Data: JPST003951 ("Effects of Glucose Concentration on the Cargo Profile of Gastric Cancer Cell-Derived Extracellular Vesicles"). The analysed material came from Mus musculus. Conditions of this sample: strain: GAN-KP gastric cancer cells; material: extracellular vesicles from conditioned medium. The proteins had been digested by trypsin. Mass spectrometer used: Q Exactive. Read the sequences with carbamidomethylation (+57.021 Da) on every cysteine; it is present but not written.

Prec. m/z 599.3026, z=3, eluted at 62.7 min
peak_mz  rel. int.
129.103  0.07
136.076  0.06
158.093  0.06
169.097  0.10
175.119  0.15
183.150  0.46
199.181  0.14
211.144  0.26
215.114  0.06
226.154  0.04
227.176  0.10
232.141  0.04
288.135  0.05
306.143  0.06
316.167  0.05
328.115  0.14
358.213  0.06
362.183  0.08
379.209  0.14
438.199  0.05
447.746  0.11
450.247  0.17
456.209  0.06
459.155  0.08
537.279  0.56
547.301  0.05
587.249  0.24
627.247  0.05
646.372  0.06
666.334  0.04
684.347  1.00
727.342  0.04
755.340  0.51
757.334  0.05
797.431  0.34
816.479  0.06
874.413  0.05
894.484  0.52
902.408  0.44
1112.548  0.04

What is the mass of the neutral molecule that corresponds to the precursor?
Applying (m/z − 1.00728) × 3 yields 1794.886 Da.

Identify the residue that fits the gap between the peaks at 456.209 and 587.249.
Gap 131.040: methionine (M), residue mass 131.040.

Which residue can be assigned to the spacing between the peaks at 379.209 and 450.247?
The residue matching the gap of 71.038 is alanine (A), residue mass 71.037.

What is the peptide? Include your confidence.
KPDDMPAFPLFSAFGR - very strong, 99%

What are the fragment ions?
- 158.093: y1-NH3
- 169.097: internal PA
- 175.119: y1
- 183.150: internal PL-CO
- 211.144: internal PL
- 215.114: y2-NH3
- 226.154: b2
- 232.141: y2
- 288.135: internal FSA-H2O
- 306.143: internal FSA
- 316.167: internal PAF
- 328.115: internal PDD
- 358.213: internal FPL
- 362.183: y3-NH3
- 379.209: y3
- 438.199: b4-H2O
- 447.746: y8²⁺
- 450.247: y4
- 456.209: b4
- 459.155: internal PDDM
- 537.279: y5
- 587.249: b5
- 627.247: internal PDDMPA
- 666.334: y6-H2O
- 684.347: y6
- 727.342: a7
- 755.340: b7
- 797.431: y7
- 874.413: a8
- 894.484: y8
- 902.408: b8
- 1112.548: b10

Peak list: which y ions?
y1, y2, y3, y4, y5, y6, y7 and y8.